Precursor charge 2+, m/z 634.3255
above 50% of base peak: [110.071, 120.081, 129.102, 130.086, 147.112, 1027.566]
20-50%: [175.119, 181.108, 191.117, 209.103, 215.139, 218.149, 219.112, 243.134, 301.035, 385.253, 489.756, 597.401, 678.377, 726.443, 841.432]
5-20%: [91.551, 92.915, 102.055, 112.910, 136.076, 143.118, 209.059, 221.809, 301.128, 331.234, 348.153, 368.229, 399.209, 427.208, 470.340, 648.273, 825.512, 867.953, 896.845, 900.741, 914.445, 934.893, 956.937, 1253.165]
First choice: AFAHYFAELAK
Estimated confidence: high
Modifications: none
Calculated monoisotopic mass: 1266.6397 Da
Mass error: -2.6 ppm
Explained intensity: 49%
Bonds covered: 7 of 10
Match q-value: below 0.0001
Protein match: Putative Peptidase M20 (NITMOv2_4593, A0A0K2GJ51)
Location: 441-451
Species: Nitrospira moscoviensis
Assigned peaks:
102.055 → E immonium
110.071 → H immonium
120.081 → F immonium
129.102 → y1-H2O
130.086 → y1-NH3
136.076 → Y immonium
147.112 → y1
191.117 → a2
218.149 → y2
219.112 → b2
331.234 → y3
348.153 → internal FAE
427.208 → b4
489.756 → y8^2+
678.377 → y6
841.432 → y7

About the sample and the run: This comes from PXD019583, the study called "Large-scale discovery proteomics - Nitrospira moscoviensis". Sample origin: Nitrospira moscoviensis. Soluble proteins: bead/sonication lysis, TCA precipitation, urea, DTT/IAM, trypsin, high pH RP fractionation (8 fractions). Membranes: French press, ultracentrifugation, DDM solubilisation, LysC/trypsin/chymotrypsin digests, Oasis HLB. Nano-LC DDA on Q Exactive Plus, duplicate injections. Conditions of this sample: run type: fraction series; strain: M-1; genome: NZ_CP011801.1; material: cells; medium: NOB mineral salts medium with nitrite; setting: membrane bioreactor, steady state; extract: soluble protein fraction, high pH reversed-phase fractionated; fraction: high pH fraction 8. Proteolysis was carried out with trypsin.